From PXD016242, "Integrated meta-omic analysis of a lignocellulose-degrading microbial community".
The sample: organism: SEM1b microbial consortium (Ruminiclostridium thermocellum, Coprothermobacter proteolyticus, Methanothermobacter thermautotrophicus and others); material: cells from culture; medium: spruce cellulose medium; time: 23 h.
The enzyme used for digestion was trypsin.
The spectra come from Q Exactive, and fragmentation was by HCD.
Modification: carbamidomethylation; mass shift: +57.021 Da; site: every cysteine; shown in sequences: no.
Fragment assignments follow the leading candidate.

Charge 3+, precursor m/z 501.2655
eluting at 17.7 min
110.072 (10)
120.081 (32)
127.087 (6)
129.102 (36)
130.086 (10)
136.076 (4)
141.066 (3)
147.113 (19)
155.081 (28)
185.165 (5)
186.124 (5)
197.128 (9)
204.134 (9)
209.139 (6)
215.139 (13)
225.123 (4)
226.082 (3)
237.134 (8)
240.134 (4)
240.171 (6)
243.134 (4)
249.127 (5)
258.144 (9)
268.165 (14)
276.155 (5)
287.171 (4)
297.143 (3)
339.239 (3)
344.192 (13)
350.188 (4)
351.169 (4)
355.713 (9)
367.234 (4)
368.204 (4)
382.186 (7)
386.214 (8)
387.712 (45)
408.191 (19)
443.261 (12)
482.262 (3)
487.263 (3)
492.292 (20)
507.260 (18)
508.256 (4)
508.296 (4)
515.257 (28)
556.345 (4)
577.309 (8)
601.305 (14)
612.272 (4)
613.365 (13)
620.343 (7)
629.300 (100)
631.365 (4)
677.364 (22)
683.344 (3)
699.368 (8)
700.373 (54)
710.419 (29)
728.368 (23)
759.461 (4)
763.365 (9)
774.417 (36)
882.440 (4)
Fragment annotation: 147.113: y_1; 204.134: y_2; 351.169: y_3; 408.191: y_4; 507.260: y_5; 620.343: y_6; 677.364: y_7; 774.417: y_8; 387.712: y_8++; 386.214: b_4; 515.257: b_5; 629.300: b_6; 728.368: b_7; 882.440: b_9; 129.102: y_1-H2O; 130.086: y_1-NH3; 186.124: y_2-H2O; 287.171: y_3-CH4SO; 344.192: y_4-CH4SO; 443.261: y_5-CH4SO; 556.345: y_6-CH4SO; 613.365: y_7-CH4SO; 710.419: y_8-CH4SO; 355.713: y_8-CH4SO++; 368.204: b_4-H2O; 249.127: b_5-H2O++; 612.272: b_6-NH3; 487.263: a_5; 601.305: a_6; 700.373: a_7; 127.087: int(PG-CO); 155.081: int(PG); 197.128: int(VP); 268.165: int(PGI); 367.234: int(VPGI)
Best candidate: RAGTENVPGIVGM[+15.9949]GK
Conf.: very high
Elemental formula: C62H108N20O21S
Calculated mass: 1500.7719 Da
Mass error: +1.9 ppm
Share of listed intensity explained: 76%
Bond coverage: 11 of 14
Species: Tepidimicrobium xylanilyticum
Neutral mass: 1500.775 Da